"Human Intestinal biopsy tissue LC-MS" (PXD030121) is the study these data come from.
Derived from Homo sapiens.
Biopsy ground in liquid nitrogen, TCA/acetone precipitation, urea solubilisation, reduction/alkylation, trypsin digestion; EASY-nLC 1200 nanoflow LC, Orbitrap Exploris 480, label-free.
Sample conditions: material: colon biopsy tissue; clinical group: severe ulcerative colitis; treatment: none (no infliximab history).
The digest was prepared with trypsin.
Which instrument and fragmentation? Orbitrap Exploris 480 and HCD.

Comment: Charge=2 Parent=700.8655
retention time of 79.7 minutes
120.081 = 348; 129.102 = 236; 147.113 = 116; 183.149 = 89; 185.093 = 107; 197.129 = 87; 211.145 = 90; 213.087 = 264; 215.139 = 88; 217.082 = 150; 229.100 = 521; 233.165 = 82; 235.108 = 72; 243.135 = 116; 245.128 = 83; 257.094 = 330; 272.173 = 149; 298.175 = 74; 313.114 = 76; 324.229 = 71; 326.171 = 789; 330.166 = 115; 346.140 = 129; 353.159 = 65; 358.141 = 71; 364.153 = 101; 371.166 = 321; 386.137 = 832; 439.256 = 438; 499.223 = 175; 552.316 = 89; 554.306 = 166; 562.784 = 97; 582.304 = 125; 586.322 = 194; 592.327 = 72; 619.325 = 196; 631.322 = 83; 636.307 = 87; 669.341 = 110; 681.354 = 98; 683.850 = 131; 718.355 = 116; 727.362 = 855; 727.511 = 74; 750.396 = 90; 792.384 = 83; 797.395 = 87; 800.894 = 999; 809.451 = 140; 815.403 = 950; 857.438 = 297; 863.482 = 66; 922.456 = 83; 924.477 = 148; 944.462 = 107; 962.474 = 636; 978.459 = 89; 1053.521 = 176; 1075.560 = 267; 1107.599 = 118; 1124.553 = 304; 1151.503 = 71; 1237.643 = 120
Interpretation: DPILFPSFIHSQ
Confidence: secure
Alternative assignments: none close
Chemical formula: C67H97N15O18 | Monoisotopic mass: 1399.7136 Da | Cleavages seen: 7 of 11 | Protein's organism: Homo sapiens | Cleavage: one end was not made by the enzyme | Stretches of unproven order: D1-P2, F8-I9, H10-Q12
Ions assigned:
815.403,y7
326.171,b3
962.474,y8
439.256,b4
120.081,imm. F
371.166,y3
1075.560,y9
213.087,b2
586.322,b5
217.082,y2-NH3
582.304,internal-PSFIH
718.355,y6
669.341,internal-PSFIHS
944.462,y8-H2O
185.093,a2
797.395,y7-H2O
631.322,y5
298.175,a3
324.229,internal-PIL
353.159,y3-H2O